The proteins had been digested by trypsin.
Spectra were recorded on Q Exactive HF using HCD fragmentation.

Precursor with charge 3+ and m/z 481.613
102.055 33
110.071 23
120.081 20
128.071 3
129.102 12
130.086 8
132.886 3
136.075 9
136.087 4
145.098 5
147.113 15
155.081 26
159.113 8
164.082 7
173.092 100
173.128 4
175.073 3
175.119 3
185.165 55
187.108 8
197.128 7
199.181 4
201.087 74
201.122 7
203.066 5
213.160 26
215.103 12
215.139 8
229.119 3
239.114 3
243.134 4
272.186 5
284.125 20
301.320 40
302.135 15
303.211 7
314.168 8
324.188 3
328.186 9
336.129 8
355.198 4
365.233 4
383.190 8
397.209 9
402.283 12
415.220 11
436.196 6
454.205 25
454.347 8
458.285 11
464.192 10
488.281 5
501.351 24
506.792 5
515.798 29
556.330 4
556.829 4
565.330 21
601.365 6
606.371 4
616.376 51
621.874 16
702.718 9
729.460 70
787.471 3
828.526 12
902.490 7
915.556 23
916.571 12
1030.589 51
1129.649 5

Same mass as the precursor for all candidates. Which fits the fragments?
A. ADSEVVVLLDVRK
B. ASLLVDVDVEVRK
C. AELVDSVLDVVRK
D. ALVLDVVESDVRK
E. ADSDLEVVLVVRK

Answer: C
b and y ions with a match: 3 for A, 3 for B, 17 for C, 3 for D and 4 for E.

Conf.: 99%
Labelled peaks:
173.09,a2
201.09,b2
729.46,y6
185.17,LV-28 internal
1030.59,y9
616.38,y5
102.06,immonium E
515.80,y9^2
213.16,LV internal
501.35,y4
915.56,y8
565.33,y10^2
284.13,VDS-18 internal
621.87,y11^2
147.11,y1
302.14,VDS internal
828.53,y7
402.28,y3
129.10,y1-18
215.10,VD internal
458.29,y8^2
415.22,LVDS internal
328.19,LVD internal
187.11,SV internal
215.14,EL-28 internal
130.09,y1-17
159.11,SV-28 internal
314.17,b3
201.12,LD-28 internal
303.21,y2
506.79,y9-18^2
1129.65,y10
203.07,DS internal
556.83,y10-18^2 iso1
365.23,y6^2
243.13,EL internal
556.33,y10-18^2
229.12,LD internal